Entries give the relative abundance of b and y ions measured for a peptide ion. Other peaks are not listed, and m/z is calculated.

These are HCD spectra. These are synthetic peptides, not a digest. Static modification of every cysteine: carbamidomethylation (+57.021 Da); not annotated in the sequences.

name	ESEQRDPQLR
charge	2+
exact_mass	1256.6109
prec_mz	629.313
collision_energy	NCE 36
      mass  rel. int.        ion
    175.12         13         y1
    217.08          2         b2
    288.20          3         y2
    346.12          1         b3
    392.72          1       y6++
    416.26          1         y3
    421.69          1       b7++
    456.75         12       y7++
    485.71          1       b8++
    513.31        100         y4
    521.28          1       y8++
    564.79          7       y9++
    628.34          4         y5
    630.28          4         b5
    745.31         56         b6
    842.36          1         b7
    970.42          4         b8
   1083.51          2         b9
//

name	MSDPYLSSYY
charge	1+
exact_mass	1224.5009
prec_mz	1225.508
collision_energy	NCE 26
      mass  rel. int.        ion
    182.08          1         y1
    219.08          1         b2
    334.11          6         b3
    345.14          4         y2
    431.16          6         b4
    432.18          2         y3
    519.21          3         y4
    594.22         33         b5
    632.29         12         y5
    707.31        100         b6
    794.34         57         b7
    795.36          1         y6
    881.37         32         b8
    892.41         45         y7
   1007.44          5         y8
   1044.43         30         b9
   1094.47          1         y9
//

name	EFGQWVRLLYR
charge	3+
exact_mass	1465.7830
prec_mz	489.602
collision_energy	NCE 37
      mass  rel. int.        ion
    175.12         44         y1
    277.12          6         b2
    338.18         18         y2
    360.73         19       y5++
    410.26         27       y6++
    451.27         10         y3
    503.30         73       y7++
    564.35         18         y4
    567.33         10       y8++
    595.84        100       y9++
    669.38         14      y10++
//

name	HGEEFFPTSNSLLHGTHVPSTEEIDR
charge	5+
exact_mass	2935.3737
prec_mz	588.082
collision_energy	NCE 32
      mass  rel. int.        ion
    175.12         19         y1
    195.09          8         b2
    290.15          4         y2
    324.13          6         b3
    403.23          6         y3
    453.17         30         b4
    473.73         41       y8++
    523.26          2       y9++
    532.27         17         y4
    591.79          2      y10++
    600.24        100         b5
    642.31          2      y11++
    661.32          6         y5
    664.66          4     y18+++
    698.35          5     y19+++
    730.35          2      b13++
    730.70         15     y20+++
    739.36          8      y13++
    747.31         26         b6
    762.36         11         y6
    795.90          5      y14++
    849.39         14         y7
    852.44          4      y15++
    895.96          3      y16++
    946.44         74      b17++
    946.45         74         y8
    952.98          3      y17++
    996.49         12      y18++
   1045.52          7         y9
   1047.02          4      y19++
   1182.57          2        y10
   1340.64          3        y12
//

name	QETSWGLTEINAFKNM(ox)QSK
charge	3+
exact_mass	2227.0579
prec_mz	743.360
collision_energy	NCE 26
      mass  rel. int.        ion
    147.11          1         y1
    234.14          3         y2
    258.11         12         b2
    359.16          5         b3
    449.73          1       y7++
    542.27          2       y9++
    598.81          4      y10++
    623.28          4         y5
    663.33          4      y11++
    713.85         20      y12++
    751.38          4         y6
    770.40         11      y13++
    798.91        100      y14++
    891.95         31      y15++
    898.45          4         y7
    935.46         15      y16++
    969.48          3         y8
    985.99         31      y17++
   1050.51          5      y18++
   1083.53          7         y9
   1196.61          2        y10
//